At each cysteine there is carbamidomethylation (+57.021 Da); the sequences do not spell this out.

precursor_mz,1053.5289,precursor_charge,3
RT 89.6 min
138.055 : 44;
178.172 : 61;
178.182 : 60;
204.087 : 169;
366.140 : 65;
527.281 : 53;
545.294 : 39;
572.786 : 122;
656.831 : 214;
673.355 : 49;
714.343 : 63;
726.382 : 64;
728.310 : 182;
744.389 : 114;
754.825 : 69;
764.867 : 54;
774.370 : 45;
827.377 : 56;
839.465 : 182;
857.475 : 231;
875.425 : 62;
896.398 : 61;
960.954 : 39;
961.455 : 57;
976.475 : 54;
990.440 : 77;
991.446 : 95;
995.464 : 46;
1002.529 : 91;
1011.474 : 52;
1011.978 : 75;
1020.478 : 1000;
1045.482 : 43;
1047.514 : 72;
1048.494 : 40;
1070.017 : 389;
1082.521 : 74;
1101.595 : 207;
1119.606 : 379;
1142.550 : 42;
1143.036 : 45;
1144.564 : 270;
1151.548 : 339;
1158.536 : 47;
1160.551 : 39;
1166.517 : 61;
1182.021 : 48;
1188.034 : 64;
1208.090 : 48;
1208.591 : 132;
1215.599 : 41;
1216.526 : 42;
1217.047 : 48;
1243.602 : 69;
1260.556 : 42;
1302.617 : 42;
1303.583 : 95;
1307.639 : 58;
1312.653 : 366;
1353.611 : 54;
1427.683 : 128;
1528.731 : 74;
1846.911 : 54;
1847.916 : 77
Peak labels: y10 = 1020.478; b22(2+) = 1070.017; b13 = 1312.653; b11 = 1144.564; b13(2+) = 656.831; b11(2+) = 572.786; b10 = 1047.514; b12 = 1215.599
Interpretation: RAPANTTHTPPAPGGALPSLACSSGGGWLSNR (0.60); alternatively something else (0.40)

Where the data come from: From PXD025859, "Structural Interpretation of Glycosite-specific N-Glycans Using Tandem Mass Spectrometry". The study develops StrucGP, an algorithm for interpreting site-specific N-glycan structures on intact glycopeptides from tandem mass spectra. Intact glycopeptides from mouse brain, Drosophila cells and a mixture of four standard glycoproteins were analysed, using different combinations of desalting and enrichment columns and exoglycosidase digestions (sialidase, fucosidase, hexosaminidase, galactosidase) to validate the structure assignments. Conditions of this sample: organism: Mus musculus; material: brain; treatment: untreated; extract: MAX glycopeptide enrichment. Digestion protease: trypsin. These are HCD spectra acquired on Orbitrap Fusion Lumos.